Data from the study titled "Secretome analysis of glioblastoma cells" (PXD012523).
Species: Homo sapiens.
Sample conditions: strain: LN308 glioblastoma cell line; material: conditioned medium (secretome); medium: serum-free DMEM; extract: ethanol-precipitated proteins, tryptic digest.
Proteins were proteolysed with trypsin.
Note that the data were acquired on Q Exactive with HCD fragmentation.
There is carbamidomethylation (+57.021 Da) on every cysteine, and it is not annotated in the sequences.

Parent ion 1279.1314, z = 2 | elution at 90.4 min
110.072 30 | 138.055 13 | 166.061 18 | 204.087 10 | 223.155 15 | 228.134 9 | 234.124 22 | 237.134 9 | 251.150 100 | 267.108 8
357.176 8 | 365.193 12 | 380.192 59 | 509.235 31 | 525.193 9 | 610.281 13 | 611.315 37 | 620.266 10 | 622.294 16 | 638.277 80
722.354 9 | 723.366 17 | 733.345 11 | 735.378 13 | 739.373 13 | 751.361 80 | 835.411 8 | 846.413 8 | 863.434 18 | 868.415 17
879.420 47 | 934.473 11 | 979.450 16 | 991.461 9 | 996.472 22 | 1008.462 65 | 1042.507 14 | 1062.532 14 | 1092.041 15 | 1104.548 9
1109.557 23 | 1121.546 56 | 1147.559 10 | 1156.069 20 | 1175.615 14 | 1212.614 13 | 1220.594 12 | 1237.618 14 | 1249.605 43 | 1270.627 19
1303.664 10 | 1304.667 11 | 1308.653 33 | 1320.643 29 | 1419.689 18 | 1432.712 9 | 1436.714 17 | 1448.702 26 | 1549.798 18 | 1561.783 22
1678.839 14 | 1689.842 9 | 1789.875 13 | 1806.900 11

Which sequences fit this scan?
LHEEEIQELQAQIQEQHVQID
Chance of being right: 0.99

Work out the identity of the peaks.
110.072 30 H immonium | 138.055 13 unknown | 166.061 18 unknown | 204.087 10 unknown | 223.155 15 a2 | 228.134 9 internal-VQ | 234.124 22 unknown | 237.134 9 internal-HV | 251.150 100 b2 | 267.108 8 internal-HE
357.176 8 y3-H2O | 365.193 12 internal-QHV | 380.192 59 b3 | 509.235 31 b4 | 525.193 9 internal-HEEE | 610.281 13 a5 | 611.315 37 y5 | 620.266 10 b5-H2O | 622.294 16 unknown | 638.277 80 b5
722.354 9 unknown | 723.366 17 a6 | 733.345 11 b6-H2O | 735.378 13 unknown | 739.373 13 y6 | 751.361 80 b6 | 835.411 8 unknown | 846.413 8 unknown | 863.434 18 unknown | 868.415 17 y7
879.420 47 b7 | 934.473 11 unknown | 979.450 16 y8-NH3 | 991.461 9 unknown | 996.472 22 y8 | 1008.462 65 b8 | 1042.507 14 b17++ | 1062.532 14 unknown | 1092.041 15 b18++ | 1104.548 9 unknown
1109.557 23 y9 | 1121.546 56 b9 | 1147.559 10 b19-NH3++ | 1156.069 20 b19++ | 1175.615 14 unknown | 1212.614 13 b20++ | 1220.594 12 y10-NH3 | 1237.618 14 y10 | 1249.605 43 b10 | 1270.627 19 prec-NH3++
1303.664 10 unknown | 1304.667 11 unknown | 1308.653 33 y11 | 1320.643 29 b11 | 1419.689 18 y12-NH3 | 1432.712 9 unknown | 1436.714 17 y12 | 1448.702 26 b12 | 1549.798 18 y13 | 1561.783 22 b13
1678.839 14 y14 | 1689.842 9 b14 | 1789.875 13 y15-NH3 | 1806.900 11 y15

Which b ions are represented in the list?
b2, b3, b4, b5, b6, b7, b8, b9, b10, b11, b12, b13, b14, b17, b18, b19 and b20.

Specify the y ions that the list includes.
y5, y6, y7, y8, y9, y10, y11, y12, y13, y14 and y15.